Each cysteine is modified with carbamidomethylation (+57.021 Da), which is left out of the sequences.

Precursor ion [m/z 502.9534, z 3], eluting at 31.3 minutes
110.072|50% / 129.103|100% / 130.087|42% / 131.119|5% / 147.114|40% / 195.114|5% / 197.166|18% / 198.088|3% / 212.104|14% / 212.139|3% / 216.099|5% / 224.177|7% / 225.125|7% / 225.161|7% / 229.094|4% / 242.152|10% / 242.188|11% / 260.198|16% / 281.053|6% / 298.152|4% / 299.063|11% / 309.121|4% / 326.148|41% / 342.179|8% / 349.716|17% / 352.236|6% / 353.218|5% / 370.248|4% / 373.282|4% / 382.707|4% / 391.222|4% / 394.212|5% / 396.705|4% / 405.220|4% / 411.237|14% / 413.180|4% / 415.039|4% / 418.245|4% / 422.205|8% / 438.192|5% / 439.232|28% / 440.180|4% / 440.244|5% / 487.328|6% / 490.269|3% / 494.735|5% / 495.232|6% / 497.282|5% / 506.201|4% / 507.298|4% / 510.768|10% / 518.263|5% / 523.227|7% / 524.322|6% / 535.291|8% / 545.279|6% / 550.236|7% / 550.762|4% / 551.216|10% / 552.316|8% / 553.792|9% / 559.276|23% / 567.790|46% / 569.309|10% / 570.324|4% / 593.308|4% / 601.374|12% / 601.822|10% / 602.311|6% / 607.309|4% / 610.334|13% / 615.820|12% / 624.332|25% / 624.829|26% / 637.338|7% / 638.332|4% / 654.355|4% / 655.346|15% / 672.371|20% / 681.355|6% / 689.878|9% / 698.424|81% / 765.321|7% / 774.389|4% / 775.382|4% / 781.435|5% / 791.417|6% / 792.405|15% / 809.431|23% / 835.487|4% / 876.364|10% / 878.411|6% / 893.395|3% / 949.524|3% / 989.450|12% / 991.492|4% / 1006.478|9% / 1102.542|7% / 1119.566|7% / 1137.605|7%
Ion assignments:
- y1 +K, 147.114
- y2 +L, 260.198
- y3 +L, 373.282
- y4 +N, 487.328
- y5 +N, 601.374
- y6 +P, 698.424
- y6^2, 349.716
- y7 +H, 835.487
- y7^2, 418.245
- y8 +N, 949.524
- y10 +ST, 1137.605
- y10^2, 569.309
- y12^2 +LQ, 689.878
- b2 +KL, 242.188
- b3 +Q, 370.248
- b6 +STN, 672.371
- b7 +H, 809.431
- b7^2, 405.220
- b9^2 +PN, 510.768
- b10^2 +N, 567.790
- b11^2 +L, 624.332
- y1-H2O, 129.103
- y1-NH3, 130.087
- y11-NH3^2, 624.829
- b2-H2O, 224.177
- b2-NH3, 225.161
- b3-H2O, 352.236
- b3-NH3, 353.218
- b6-H2O, 654.355
- b6-NH3, 655.346
- b7-H2O, 791.417
- b7-NH3, 792.405
- b7-NH3^2, 396.705
- b10-NH3^2, 559.276
- b11-NH3^2, 615.820
- a7, 781.435
- prec-NH3^3, 497.282
- int. QS-H2O, 198.088
- int. PN, 212.104
- int. QS, 216.099
- int. NN, 229.094
- int. LQ, 242.152
- int. PNN, 326.148
- int. NNL, 342.179
- int. PNNL, 439.232
- int. PNNLL, 552.316
- immonium H, 110.072
Candidate: KLQSTNHPNNLLK
Confidence: 99%
Other possibilities: -
Mass error: +4.6 ppm | Protein: Zinc finger and BTB domain-containing protein 39 (ZBTB39, O15060) | Organism: Homo sapiens | Observed mass: 1505.838 Da | Order not fixed by the main ion series: S4-T5

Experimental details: Sample origin: Homo sapiens. Fragmentation type: HCD.